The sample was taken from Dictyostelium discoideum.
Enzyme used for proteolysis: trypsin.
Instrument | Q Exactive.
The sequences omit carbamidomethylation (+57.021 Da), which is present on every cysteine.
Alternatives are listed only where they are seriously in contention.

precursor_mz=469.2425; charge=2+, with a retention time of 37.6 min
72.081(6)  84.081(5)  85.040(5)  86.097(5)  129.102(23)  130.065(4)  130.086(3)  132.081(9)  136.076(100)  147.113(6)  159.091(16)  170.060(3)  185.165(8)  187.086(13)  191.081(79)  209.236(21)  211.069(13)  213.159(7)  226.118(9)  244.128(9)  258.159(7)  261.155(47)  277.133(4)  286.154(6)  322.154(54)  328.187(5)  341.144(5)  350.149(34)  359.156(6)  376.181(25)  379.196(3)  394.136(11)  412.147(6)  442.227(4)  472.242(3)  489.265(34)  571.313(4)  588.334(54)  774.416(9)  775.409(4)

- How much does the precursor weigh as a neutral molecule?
  It comes to 936.470 Da, via (m/z − 1.00728) × 2.

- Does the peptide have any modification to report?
  No, there is none to report.

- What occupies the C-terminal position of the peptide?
  Lysine (K)

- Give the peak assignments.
  y1 +K 147.113, y2 +N 261.155, y3 +D 376.181, y4 +L 489.265, y5 +V 588.334, y6 +W 774.416, b2 +YW 350.149, y1-H2O 129.102, y1-NH3 130.086, y2-NH3 244.128, y3-NH3 359.156, y4-NH3 472.242, y5-NH3 571.313, y6-NH3²⁺ 379.196, a2 322.154, int. VL-CO 185.165, int. VL 213.159, int. WV-CO 258.159, int. WV 286.154, int. VLD 328.187, int. VLDN 442.227, immonium V 72.081, immonium K-NH3 84.081, immonium L/I 86.097, immonium Y 136.076, immonium W 159.091

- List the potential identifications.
  YWVLDNK 99%